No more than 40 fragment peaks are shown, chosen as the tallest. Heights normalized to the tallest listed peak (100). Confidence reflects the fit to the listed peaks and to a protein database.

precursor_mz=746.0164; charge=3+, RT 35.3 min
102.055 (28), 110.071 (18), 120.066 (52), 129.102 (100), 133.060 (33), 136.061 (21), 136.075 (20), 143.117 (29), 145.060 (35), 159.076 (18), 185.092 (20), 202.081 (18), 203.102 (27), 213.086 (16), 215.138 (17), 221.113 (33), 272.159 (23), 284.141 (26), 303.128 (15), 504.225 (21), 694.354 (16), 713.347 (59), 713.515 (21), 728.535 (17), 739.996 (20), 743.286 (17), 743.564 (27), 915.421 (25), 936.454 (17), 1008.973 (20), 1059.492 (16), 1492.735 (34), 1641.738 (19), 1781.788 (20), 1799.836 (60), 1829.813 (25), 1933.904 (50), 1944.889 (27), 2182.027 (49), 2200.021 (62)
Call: SGGTSQDIKGSESSKPWPDATT
Probability correct: 90%
Not ruled out: none in contention
Elemental formula: C93H146N26O38 | Calculated mass: 2235.0291 Da | Bonds covered: 7 of 21 | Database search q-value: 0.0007 | Organism: Mus musculus | Observed mass: 2235.027 Da | Stretches of unproven order: S1-G2, S5-W17, P18-D19
Labelled peaks: 120.066 y1, 221.113 y2, 504.225 y5, 1933.904 y18, 145.060 b2, 202.081 b3, 303.128 b4, 1944.889 b19, 102.055 y1-H2O, 203.102 y2-H2O, 1008.973 y19-H2O(2+)

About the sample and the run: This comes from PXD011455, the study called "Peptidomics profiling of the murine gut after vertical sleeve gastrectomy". The origin of the sample is Mus musculus. The study asks whether raised plasma GLP-1 and PYY after bariatric surgery come from changes in gut hormone production. Peptides were profiled in stomach, intestinal regions and pancreas of mice after vertical sleeve gastrectomy or sham surgery. Note that the peptides were measured with no protease digestion. Spectrometer: Q Exactive.